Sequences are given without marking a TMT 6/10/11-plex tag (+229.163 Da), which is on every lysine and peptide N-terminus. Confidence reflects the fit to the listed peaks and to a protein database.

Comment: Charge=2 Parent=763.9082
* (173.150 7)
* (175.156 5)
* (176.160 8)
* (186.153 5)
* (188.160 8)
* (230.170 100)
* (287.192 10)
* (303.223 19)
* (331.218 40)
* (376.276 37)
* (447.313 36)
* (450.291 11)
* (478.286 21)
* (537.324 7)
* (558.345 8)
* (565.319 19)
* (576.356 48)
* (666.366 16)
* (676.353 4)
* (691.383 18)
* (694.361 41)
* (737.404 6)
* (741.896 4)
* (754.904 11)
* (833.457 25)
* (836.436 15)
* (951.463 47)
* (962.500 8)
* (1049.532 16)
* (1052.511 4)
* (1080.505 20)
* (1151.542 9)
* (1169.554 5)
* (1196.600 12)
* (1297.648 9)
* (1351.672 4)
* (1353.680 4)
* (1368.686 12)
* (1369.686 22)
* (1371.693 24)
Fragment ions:
230.170	intact tag
303.223	a1+
331.218	b1+
376.276	y1+
447.313	y2+
450.291	a2+
478.286	b2+
537.324	a3+
558.345	y3-H2O+
565.319	b3+
576.356	y3+
666.366	a4+
676.353	b4-H2O+
691.383	y4+
694.361	b4+
754.904	p-H2O++
833.457	y6+
836.436	b6+
951.463	b7+
962.500	y7+
1049.532	y8+
1052.511	a8+
1080.505	b8+
1151.542	b9+
1196.600	y9+
Peptide: TFSEAADEAK
Estimated confidence: 0.99
Modifications: only the fixed ones | Elemental formula: C61[13C]8H109N13[15N]2O23 | Precursor mass error: -0.7 ppm | Bonds covered: 8 of 9 | Measured neutral mass: 1525.802 Da | Residues whose order the peaks leave open: none

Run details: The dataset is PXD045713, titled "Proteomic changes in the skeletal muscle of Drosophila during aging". The sample derives from Drosophila melanogaster. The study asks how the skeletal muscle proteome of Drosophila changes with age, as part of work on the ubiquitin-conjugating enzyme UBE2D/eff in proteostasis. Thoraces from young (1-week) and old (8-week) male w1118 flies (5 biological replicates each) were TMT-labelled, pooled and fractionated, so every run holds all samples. Thoraces (50 per sample) homogenised in 8 M urea, LysC/trypsin digestion, TMT 10-plex labelling, pooled, basic pH reverse-phase fractionation, acidic pH C18 nanoLC-MS/MS on Orbitrap Fusion, data-dependent HCD. Conditions of this sample: run type: fraction series; strain: w1118; material: thorax (skeletal muscle), male; mixed conditions: age 1 week and 8 weeks; fraction: 6. The sample was digested using trypsin. The mass spectrometer used was Orbitrap Fusion, with HCD as the fragmentation method.